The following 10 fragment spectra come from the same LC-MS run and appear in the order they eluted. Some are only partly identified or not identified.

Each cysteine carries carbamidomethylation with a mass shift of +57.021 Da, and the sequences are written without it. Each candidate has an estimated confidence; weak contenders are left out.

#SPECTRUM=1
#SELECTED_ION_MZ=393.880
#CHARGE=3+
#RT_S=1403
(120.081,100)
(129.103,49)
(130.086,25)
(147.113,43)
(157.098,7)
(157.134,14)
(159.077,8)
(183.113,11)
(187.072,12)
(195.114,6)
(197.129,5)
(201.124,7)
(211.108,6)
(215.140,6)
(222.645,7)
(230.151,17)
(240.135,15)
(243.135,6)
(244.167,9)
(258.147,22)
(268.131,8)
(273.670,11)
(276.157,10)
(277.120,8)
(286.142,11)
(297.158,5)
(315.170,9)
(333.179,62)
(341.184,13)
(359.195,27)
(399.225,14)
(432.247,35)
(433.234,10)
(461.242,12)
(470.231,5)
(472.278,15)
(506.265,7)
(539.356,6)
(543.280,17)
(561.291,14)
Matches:
1. TKEIFEVGEK, secure
Taxon: Fusobacterium nucleatum
Peaks accounted for:
- imm(F), 120.081
- y(1)-H2O, 129.103
- y(1)-NH3, 130.086
- y(1), 147.113
- VG internal, 157.098
- GE-CO internal, 159.077
- GE internal, 187.072
- EI-CO internal, 215.140
- b(2), 230.151
- EI internal, 243.135
- y(2)-H2O, 258.147
- EVG-H2O internal, 268.131
- y(2), 276.157
- FE internal, 277.120
- EVG internal, 286.142
- y(3)-H2O, 315.170
- y(3), 333.179
- b(3)-H2O, 341.184
- b(3), 359.195
- y(4), 432.247
- b(4), 472.278
- y(5)-H2O, 543.280
- y(5), 561.291

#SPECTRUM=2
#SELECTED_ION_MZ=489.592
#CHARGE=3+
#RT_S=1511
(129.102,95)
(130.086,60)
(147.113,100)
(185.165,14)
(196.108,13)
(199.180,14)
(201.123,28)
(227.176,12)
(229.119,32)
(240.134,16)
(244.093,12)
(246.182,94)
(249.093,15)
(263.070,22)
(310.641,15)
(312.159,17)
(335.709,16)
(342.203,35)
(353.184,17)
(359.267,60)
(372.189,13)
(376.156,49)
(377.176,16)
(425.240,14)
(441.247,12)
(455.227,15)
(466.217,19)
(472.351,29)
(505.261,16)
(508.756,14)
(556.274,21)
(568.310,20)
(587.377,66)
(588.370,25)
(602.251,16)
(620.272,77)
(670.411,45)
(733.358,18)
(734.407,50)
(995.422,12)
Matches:
1. M[+15.9949]TKQDLM[+15.9949]DIIVK, secure
Taxon: Fusobacterium nucleatum
Peaks accounted for:
- y(1)-H2O, 129.102
- y(1)-NH3, 130.086
- y(1), 147.113
- II-CO internal, 199.180
- DL-CO internal, 201.123
- II internal, 227.176
- DL internal, 229.119
- QD internal, 244.093
- y(2), 246.182
- b(2), 249.093
- M[+15.9949]D internal, 263.070
- b(5)²⁺, 310.641
- DII internal, 342.203
- y(3), 359.267
- KQD internal, 372.189
- DLM[+15.9949] internal, 376.156
- b(4)-CH4SO, 441.247
- y(4), 472.351
- b(5)-CH4SO, 556.274
- y(5), 587.377
- b(5), 620.272
- y(6)-CH4SO, 670.411
- b(6), 733.358
- y(6), 734.407
- b(8), 995.422

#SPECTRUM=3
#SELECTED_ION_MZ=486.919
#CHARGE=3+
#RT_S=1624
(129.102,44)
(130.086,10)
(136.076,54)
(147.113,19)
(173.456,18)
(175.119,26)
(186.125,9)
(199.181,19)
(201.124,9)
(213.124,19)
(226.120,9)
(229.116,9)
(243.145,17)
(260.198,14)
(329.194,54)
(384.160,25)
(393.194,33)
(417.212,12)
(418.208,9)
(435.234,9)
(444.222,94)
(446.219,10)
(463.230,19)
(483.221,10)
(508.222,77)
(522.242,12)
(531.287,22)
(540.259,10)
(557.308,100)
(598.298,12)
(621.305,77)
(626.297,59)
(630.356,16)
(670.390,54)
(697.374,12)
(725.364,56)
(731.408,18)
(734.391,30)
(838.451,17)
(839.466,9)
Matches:
1. NKGYYVLLDAM[+15.9949]R, secure
Taxon: Fusobacterium nucleatum
Peaks accounted for:
- imm(Y), 136.076
- y(1), 175.119
- KG internal, 186.125
- b(2)-NH3, 226.120
- b(2), 243.145
- y(3)-CH4SO, 329.194
- GYY internal, 384.160
- y(3), 393.194
- a(4), 435.234
- y(4)-CH4SO, 444.222
- b(4), 463.230
- y(4), 508.222
- y(5)-CH4SO, 557.308
- a(5), 598.298
- y(5), 621.305
- b(5), 626.297
- y(6)-CH4SO, 670.390
- a(6), 697.374
- b(6), 725.364
- y(6), 734.391
- b(7), 838.451

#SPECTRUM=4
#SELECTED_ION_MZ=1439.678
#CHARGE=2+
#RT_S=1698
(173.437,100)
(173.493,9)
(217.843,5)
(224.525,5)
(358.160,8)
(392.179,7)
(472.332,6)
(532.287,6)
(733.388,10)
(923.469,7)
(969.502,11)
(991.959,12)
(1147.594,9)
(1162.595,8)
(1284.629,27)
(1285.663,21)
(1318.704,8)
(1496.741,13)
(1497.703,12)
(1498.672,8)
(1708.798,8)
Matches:
1. ELDYLVVHHM[+15.9949]EPDHCGSIEELALR, probable
Taxon: Fusobacterium nucleatum
Peaks accounted for:
- b(3), 358.160
- y(4), 472.332
- b(6), 733.388
- y(10), 1147.594
- y(13), 1496.741

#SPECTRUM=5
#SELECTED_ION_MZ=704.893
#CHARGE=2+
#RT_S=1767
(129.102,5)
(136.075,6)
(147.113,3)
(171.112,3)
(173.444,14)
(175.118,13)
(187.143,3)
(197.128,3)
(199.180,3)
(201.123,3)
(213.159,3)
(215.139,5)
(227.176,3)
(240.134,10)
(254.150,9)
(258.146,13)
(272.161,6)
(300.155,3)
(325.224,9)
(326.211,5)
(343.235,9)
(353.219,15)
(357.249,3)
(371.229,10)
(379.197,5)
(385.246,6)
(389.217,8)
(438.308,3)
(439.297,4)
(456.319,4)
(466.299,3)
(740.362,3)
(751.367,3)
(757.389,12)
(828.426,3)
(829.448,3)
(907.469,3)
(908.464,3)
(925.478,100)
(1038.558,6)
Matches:
1. VGTLIPAPGVDVDR, secure
Taxon: Fusobacterium nucleatum
Peaks accounted for:
- a(2), 129.102
- y(1), 175.118
- TL-CO internal, 187.143
- TL-H2O internal, 197.128
- LI-CO internal, 199.180
- TL internal, 215.139
- LI internal, 227.176
- b(3)-H2O, 240.134
- PGV internal, 254.150
- b(3), 258.146
- GTL internal, 272.161
- a(4), 343.235
- b(4)-H2O, 353.219
- b(4), 371.229
- y(7)²⁺, 379.197
- GTLI internal, 385.246
- y(3), 389.217
- b(5)-H2O, 466.299
- y(7)-NH3, 740.362
- y(7), 757.389
- y(8), 828.426
- y(9)-H2O, 907.469
- y(9)-NH3, 908.464
- y(9), 925.478
- y(10), 1038.558

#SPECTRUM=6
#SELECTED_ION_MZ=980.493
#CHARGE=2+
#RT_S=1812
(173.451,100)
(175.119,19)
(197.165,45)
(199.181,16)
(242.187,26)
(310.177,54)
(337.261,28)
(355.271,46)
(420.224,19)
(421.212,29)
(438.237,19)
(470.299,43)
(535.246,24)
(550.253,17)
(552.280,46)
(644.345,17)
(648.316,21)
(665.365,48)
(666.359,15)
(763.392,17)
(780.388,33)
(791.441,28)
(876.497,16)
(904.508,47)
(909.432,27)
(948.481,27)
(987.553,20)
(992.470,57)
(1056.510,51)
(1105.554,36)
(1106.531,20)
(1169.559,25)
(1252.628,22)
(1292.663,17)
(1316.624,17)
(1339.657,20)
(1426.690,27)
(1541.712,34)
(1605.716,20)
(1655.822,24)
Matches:
1. KLIDSSFIM[+15.9949]EDLNQYK, secure
Taxon: Fusobacterium nucleatum
Peaks accounted for:
- b(2), 242.187
- y(2), 310.177
- b(3)-H2O, 337.261
- b(3), 355.271
- y(3)-H2O, 420.224
- y(3)-NH3, 421.212
- y(3), 438.237
- b(4), 470.299
- y(4), 552.280
- b(11)²⁺, 648.316
- y(5), 665.365
- y(6), 780.388
- y(7), 909.432
- b(9)-CH4SO, 987.553
- y(8)-CH4SO, 992.470
- y(9)-CH4SO, 1105.554
- y(9), 1169.559
- y(10)-CH4SO, 1252.628
- y(10), 1316.624
- y(11)-CH4SO, 1339.657
- y(12)-CH4SO, 1426.690
- y(13)-CH4SO, 1541.712
- y(13), 1605.716

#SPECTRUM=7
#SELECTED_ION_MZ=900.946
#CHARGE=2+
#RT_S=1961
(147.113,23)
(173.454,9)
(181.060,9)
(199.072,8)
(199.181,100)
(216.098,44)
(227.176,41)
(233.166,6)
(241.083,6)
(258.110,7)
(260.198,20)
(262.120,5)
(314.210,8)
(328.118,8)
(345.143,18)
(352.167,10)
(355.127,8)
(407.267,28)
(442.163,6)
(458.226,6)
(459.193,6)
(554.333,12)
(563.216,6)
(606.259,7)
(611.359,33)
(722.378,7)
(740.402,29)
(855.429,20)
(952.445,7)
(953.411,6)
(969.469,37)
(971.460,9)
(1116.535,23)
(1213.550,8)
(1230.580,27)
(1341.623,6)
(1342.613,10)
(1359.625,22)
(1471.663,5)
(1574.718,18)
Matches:
1. LISQENFNDEGFFIK, secure
Taxon: Fusobacterium nucleatum
Peaks accounted for:
- y(1), 147.113
- a(2), 199.181
- SQ internal, 216.098
- b(2), 227.176
- QE internal, 258.110
- y(2), 260.198
- NF internal, 262.120
- b(3), 314.210
- SQE internal, 345.143
- GFF internal, 352.167
- y(3), 407.267
- ISQE internal, 458.226
- y(4), 554.333
- y(5), 611.359
- y(6)-H2O, 722.378
- y(6), 740.402
- y(7), 855.429
- y(8)-NH3, 952.445
- y(8), 969.469
- y(9), 1116.535
- y(10)-NH3, 1213.550
- y(10), 1230.580
- y(11)-H2O, 1341.623
- y(11)-NH3, 1342.613
- y(11), 1359.625
- y(13), 1574.718

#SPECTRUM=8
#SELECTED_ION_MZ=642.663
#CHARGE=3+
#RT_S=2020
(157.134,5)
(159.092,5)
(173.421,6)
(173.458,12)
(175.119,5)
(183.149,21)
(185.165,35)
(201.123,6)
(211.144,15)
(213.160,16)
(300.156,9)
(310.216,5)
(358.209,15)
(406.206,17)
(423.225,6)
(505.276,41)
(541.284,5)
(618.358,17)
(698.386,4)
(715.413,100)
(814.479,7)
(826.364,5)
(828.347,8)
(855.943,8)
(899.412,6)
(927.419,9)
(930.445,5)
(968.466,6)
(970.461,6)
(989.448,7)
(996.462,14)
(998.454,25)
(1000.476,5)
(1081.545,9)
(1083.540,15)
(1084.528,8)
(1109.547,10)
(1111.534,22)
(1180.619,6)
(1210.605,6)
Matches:
1. VIAIDIENQNFM[+15.9949]VFEK, uncertain
Peaks accounted for:
- a(2), 185.165
- b(2), 213.160
- y(3), 423.225
- y(4)-NH3, 505.276
- y(7), 930.445

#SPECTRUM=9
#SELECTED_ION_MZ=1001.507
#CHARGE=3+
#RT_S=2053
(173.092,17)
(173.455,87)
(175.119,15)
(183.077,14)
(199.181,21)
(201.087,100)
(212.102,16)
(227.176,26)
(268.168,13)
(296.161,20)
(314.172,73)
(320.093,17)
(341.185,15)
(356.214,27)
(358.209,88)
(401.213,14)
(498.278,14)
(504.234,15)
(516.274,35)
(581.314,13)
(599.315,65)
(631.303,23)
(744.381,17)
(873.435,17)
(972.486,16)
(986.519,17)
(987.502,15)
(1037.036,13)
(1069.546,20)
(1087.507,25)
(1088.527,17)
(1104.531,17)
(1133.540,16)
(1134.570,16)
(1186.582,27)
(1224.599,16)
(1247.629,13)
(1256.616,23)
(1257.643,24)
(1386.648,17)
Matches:
1. EALLGM[+15.9949]DALNQVEIDKIM[+15.9949]LELDGTPNK, probable
Taxon: Fusobacterium nucleatum
Peaks accounted for:
- a(2), 173.092
- b(2)-H2O, 183.077
- LL-CO internal, 199.181
- b(2), 201.087
- PN internal, 212.102
- LL internal, 227.176
- b(3)-H2O, 296.161
- b(3), 314.172
- GM[+15.9949]D internal, 320.093
- y(3)-NH3, 341.185
- y(3), 358.209
- y(5), 516.274
- b(6), 631.303
- y(7), 744.381
- y(8), 873.435
- y(9), 986.519
- y(18)²⁺, 1037.036
- y(10)-CH4SO, 1069.546
- y(10), 1133.540
- y(21)²⁺, 1186.582

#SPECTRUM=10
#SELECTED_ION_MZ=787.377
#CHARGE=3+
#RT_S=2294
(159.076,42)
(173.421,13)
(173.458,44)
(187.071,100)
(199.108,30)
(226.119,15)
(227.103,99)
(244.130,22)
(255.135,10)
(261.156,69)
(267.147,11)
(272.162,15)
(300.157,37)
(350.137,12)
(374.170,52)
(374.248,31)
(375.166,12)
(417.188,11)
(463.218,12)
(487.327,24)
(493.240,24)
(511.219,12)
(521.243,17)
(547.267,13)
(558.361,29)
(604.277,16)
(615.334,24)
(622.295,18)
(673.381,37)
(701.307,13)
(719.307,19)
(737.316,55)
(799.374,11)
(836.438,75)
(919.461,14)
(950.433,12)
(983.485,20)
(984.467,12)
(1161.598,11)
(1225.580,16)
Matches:
1. DALPEFFTDVNQM[+15.9949]YDALLNK, probable
Taxon: Fusobacterium nucleatum
Peaks accounted for:
- a(2), 159.076
- b(2), 187.071
- PE-CO internal, 199.108
- PE internal, 227.103
- y(2)-NH3, 244.130
- y(2), 261.156
- a(3), 272.162
- b(3), 300.157
- YDA internal, 350.137
- PEF internal, 374.170
- FTDV internal, 463.218
- y(4), 487.327
- FFTD internal, 511.219
- PEFF internal, 521.243
- y(9)-H2O²⁺, 547.267
- y(5), 558.361
- y(6), 673.381
- PEFFTD internal, 737.316
- y(7), 836.438
- y(8), 983.485
- y(10)-CH4SO, 1161.598
- y(10), 1225.580

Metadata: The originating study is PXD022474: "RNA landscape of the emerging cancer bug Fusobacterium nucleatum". The sample originates from Fusobacterium nucleatum subsp. nucleatum ATCC 23726. Conditions of this sample: strain: ATCC 23726. Enzyme used for proteolysis: trypsin. Fragmentation was carried out by HCD, with Orbitrap Fusion as the instrument.